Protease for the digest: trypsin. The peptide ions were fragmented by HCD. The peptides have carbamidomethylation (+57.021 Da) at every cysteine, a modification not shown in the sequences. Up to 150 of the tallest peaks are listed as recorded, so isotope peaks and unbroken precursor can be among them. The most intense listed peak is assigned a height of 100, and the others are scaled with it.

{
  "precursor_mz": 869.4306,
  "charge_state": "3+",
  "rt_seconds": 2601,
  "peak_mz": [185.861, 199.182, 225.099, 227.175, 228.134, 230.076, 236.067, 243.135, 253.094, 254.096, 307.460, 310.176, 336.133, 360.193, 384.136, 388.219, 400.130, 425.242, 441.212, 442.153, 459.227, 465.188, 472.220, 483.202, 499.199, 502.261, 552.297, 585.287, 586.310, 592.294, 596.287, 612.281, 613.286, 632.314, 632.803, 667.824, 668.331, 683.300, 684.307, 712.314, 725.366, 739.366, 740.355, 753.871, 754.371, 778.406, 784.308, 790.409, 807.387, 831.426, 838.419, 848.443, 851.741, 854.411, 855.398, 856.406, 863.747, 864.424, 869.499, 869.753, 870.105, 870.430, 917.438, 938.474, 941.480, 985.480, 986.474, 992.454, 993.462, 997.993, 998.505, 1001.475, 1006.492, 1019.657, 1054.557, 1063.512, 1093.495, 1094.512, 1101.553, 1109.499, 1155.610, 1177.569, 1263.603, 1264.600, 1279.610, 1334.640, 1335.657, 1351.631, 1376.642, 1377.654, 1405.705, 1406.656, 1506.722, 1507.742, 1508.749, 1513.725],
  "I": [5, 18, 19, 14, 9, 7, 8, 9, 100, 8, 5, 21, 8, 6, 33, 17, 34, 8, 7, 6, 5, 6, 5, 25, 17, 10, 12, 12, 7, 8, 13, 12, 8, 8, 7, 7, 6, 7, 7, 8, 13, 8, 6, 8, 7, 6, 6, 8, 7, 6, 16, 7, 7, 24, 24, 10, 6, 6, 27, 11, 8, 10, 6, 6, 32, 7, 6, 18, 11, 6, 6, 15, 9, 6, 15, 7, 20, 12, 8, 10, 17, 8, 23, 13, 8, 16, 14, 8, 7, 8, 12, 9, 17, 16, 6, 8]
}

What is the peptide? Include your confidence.
DHM[Oxidation]VLLEFVTAAGITHGMDELYK (near certain)

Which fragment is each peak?
253.09	b2
400.13	b3
854.41	b7
855.40	y7
1263.60	y11
310.18	y2
1093.50	y9
225.10	a2
992.45	y8
199.18	int(LL-28)
499.20	b4
1506.72	y14
1334.64	y12
1001.48	b8
1054.56	y19^2+
227.18	int(LL)
725.37	b6
1264.60	y11 isotope
612.28	b5
552.30	y4
1405.71	y13
993.46	y8 isotope
856.41	y7 isotope
243.14	int(LE)
336.13	b3-64
613.29	b5 isotope
592.29	b10-18^2+
790.41	b7-64
632.31	y11^2+
753.87	y14^2+
254.10	b2 isotope
754.37	y14^2+ isotope
667.82	y12^2+
668.33	y12^2+ isotope
997.99	y18^2+
863.75	p-17^3+
360.19	int(M[Oxidation]VL)

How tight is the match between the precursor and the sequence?
The calculated m/z is 869.4258, so the error is +5.5 ppm.

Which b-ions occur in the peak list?
b2, b3, b4, b5, b6, b7 and b8.

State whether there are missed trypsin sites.
No, none.